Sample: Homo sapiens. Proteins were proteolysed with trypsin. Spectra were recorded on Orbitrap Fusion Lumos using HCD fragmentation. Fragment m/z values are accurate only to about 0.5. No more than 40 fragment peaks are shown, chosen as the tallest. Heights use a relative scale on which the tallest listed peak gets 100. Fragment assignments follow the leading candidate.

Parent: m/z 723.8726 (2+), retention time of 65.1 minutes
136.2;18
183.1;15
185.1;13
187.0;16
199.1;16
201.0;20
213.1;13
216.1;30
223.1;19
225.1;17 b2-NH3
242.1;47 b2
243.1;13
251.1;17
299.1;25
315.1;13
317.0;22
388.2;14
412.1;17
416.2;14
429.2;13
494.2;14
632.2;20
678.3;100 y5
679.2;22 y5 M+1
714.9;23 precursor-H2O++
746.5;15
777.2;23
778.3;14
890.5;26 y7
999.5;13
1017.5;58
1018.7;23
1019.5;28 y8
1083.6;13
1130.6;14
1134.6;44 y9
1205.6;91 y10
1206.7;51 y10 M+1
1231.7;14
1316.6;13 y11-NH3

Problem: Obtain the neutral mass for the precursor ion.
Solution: Subtract 1.00728 from the m/z and multiply the result by 2: 1445.731 Da.

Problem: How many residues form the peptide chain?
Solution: 12 residues in total.

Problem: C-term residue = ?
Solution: Arginine (R).

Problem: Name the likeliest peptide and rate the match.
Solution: IQADELVPC[Carbamidomethyl]FVR, 99%

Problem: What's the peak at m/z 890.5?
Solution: Peak at m/z 890.5, assigned y7: the last 7 residues (LVPCFVR), charge 1+.

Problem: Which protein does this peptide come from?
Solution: Nitric oxide synthase 1 (NOS1, P29475), residues 1223 to 1234.

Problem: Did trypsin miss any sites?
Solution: Zero.

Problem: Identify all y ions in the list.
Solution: y5, y7, y8, y9 and y10.